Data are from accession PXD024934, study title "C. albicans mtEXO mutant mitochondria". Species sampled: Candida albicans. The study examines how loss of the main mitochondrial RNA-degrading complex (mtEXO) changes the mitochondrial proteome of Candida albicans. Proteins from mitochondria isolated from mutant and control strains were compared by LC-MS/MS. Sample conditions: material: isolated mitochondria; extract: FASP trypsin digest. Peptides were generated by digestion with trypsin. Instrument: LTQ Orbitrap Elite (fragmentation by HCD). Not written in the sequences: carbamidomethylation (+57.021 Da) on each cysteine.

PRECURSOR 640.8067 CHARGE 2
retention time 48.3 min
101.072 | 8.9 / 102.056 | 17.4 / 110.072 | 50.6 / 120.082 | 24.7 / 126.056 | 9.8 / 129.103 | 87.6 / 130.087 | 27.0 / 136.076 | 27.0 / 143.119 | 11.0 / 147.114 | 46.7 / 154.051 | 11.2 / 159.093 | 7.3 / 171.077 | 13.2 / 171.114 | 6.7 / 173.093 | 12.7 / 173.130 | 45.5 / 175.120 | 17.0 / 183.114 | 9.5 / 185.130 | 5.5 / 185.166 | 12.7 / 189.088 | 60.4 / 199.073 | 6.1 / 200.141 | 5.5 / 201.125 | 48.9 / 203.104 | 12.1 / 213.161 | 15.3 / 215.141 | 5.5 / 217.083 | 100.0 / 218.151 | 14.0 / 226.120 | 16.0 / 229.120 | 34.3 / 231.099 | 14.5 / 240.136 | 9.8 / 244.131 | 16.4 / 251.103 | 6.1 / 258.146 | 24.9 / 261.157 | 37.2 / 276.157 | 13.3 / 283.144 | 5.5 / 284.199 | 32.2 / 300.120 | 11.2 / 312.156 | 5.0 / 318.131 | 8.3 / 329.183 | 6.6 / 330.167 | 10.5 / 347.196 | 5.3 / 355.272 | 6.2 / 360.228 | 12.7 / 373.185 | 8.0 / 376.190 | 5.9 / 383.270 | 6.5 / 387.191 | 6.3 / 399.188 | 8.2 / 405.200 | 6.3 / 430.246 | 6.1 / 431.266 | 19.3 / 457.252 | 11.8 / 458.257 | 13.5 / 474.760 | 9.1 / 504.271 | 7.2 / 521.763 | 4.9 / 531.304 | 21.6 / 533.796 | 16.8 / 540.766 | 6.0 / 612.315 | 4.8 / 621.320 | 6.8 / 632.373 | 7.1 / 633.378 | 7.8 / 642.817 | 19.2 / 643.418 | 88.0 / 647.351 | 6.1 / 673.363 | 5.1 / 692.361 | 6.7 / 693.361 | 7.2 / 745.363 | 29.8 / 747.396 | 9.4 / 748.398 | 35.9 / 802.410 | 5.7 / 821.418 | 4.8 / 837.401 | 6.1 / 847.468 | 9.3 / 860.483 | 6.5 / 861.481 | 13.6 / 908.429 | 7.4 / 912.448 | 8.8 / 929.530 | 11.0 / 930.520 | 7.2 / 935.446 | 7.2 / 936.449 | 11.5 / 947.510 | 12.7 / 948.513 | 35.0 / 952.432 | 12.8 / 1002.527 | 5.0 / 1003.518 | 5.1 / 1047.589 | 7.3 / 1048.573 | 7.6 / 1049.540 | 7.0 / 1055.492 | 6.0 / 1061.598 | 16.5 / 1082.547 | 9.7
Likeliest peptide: AEKDFDEVEAK
Match confidence: very likely
PTMs: none
Elemental formula: C55H85N13O22
Precursor error: +4.4 ppm
Explained intensity: 21%
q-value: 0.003
Protein: Lipid-binding protein (LSP1, Q59KV8)
Protein positions: 304-314
Observed mass: 1279.599 Da
Cleavage: one end was not made by the enzyme
Annotated peaks:
imm E 102.056
imm F 120.082
y1-18 129.103
y1-17 130.087
y1 147.114
a2 173.093
y2-18 200.141
y2-17 201.125
y2 218.151
b3-17 312.156
b3 329.183
y3-17 330.167
y3 347.196
y9^2+ 540.766
y7 837.401
y8 952.432